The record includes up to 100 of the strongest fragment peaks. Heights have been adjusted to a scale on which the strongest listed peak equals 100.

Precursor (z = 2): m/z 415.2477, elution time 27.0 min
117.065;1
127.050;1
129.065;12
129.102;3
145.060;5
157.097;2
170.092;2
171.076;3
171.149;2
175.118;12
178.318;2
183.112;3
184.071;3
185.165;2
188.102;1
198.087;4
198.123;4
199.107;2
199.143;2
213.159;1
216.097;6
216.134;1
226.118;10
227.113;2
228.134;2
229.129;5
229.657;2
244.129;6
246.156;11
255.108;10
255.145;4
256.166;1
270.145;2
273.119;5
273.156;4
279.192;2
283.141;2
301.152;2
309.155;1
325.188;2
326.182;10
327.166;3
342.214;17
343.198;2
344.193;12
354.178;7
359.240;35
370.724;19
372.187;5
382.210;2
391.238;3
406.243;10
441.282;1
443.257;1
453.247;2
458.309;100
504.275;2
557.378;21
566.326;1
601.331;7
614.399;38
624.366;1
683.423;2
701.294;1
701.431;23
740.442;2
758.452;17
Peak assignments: int(GS-CO) = 117.065 | int(GS-H2O) = 127.050 | b2 = 129.065 | int(GV-CO) = 129.102 | int(GS) = 145.060 | int(GV) = 157.097 | int(VV-CO) = 171.149 | y1 = 175.118 | int(VI-CO) = 185.165 | a3 = 188.102 | b3-H2O = 198.087 | int(VV) = 199.143 | int(VI) = 213.159 | b3 = 216.097 | int(SGV-H2O) = 226.118 | y2-NH3 = 229.129 | y4++ = 229.657 | int(SGV) = 244.129 | y2 = 246.156 | b4-H2O = 255.108 | int(GVV) = 256.166 | b4 = 273.119 | y5++ = 279.192 | int(GSGV) = 301.152 | y3-NH3 = 342.214 | int(SGVV) = 343.198 | a5 = 344.193 | b5-H2O = 354.178 | y3 = 359.240 | y8-H2O++ = 370.724 | b5 = 372.187 | precursor-H2O++ = 406.243 | y4-NH3 = 441.282 | b6-H2O = 453.247 | y4 = 458.309 | y5 = 557.378 | b7-H2O = 566.326 | y6 = 614.399 | y7-H2O = 683.423 | y7 = 701.431 | y8-H2O = 740.442 | y8 = 758.452
Candidate: AGSGVVIAR (0.99)
Modifications: none; Bonds covered: 8 of 8

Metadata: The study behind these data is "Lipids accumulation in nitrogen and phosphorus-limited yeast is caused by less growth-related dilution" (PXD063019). Species in the dataset: Yarrowia lipolytica and Rhodotorula toruloides. The sample: strain: IFO0880; material: cells; method: label-free data-dependent acquisition, Orbitrap Fusion Lumos. Digestion: trypsin. Peptide fragmentation: HCD.